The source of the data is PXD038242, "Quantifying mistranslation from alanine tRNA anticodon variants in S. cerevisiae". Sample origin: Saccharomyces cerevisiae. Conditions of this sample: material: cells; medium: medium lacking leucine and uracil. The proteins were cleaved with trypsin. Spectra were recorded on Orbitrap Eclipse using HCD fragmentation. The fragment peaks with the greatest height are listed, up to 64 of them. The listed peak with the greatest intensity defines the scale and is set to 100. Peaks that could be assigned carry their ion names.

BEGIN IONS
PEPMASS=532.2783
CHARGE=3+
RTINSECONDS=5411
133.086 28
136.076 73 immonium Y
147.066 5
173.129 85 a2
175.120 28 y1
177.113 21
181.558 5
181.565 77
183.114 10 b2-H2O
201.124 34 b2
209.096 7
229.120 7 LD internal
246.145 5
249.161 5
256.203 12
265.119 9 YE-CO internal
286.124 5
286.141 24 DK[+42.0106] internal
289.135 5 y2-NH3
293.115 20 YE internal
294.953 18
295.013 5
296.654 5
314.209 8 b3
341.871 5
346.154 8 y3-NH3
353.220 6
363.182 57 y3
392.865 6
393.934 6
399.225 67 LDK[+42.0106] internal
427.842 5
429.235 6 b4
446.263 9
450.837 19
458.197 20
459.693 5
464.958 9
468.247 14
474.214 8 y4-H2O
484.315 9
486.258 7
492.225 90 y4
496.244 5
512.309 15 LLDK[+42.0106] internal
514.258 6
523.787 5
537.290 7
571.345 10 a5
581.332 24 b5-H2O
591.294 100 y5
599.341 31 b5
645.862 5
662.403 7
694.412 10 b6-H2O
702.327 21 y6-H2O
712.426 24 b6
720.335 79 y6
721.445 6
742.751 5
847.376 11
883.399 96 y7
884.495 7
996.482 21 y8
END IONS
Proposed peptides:
- SLLDK[+42.0106]IYEVEGMR (almost certain, 99%)
Precursor mass error: +3.6 ppm; Share of listed intensity explained: 72%; Cleavages seen: 10 of 12; Taxon: Saccharomyces cerevisiae; Measured neutral mass: 1593.813 Da; Order not shown by the fragments: S1-L2, G11-M12